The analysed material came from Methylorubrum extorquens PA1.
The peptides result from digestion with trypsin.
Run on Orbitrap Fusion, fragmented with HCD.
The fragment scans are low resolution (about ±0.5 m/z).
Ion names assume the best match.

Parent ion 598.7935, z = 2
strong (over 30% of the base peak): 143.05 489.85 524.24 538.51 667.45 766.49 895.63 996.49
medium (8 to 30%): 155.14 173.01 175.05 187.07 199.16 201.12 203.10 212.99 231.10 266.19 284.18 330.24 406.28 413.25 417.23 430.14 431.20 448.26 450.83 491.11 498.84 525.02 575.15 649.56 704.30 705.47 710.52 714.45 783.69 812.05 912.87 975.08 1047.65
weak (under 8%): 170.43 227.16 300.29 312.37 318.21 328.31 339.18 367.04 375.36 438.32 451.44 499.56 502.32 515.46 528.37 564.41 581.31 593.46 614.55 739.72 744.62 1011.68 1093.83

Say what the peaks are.
175.05 y1, 451.44 y3, 538.51 y4, 667.45 y5, 766.49 y6, 895.63 y7, 448.26 y7++, 996.49 y8, 498.84 y8++, 201.12 b2, 431.20 b4, 489.85 y8-H2O++, 284.18 b3-H2O, 413.25 b4-H2O, 173.01 a2, 502.32 a5

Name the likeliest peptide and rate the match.
LSTEVESFER [almost certain, 99%]